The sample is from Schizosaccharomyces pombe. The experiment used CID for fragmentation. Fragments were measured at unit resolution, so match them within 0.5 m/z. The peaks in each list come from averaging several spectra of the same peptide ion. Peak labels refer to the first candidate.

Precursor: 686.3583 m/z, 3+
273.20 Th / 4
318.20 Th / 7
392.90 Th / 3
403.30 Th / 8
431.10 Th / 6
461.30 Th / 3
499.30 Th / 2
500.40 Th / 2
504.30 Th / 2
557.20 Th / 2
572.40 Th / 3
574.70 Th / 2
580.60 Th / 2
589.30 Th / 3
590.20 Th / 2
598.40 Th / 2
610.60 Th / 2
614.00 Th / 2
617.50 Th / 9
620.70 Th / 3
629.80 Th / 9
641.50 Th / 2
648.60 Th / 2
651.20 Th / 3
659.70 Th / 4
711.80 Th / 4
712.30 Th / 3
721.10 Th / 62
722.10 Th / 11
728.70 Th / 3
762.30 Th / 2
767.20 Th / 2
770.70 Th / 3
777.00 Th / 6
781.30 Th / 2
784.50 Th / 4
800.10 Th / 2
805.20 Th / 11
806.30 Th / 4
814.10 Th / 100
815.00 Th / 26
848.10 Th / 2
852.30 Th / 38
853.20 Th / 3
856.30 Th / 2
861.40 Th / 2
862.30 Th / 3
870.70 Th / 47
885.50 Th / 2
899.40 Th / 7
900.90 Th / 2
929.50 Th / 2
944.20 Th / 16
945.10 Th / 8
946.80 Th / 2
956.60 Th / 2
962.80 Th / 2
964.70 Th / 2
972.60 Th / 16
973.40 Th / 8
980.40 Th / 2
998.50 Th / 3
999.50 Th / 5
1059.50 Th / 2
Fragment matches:
m/z 461.30: y4
m/z 598.40: y5
m/z 784.50: y6
m/z 899.40: y7
m/z 998.50: y8
m/z 721.10: y12²⁺
m/z 814.10: y13²⁺
m/z 870.70: y14²⁺
m/z 944.20: y15²⁺
m/z 629.80: y15³⁺
m/z 972.60: y16²⁺
m/z 318.20: b3
m/z 617.50: b5
m/z 1059.50: b9
m/z 805.20: y13-H2O²⁺
m/z 403.30: a4
Candidate: LGFLWSNQIVDWHSLNK
Assignment confidence: 0.99
Formula: C97H141N25O25
Share of listed intensity explained: 60%
Bond coverage: 10 of 16
Taxon: Schizosaccharomyces pombe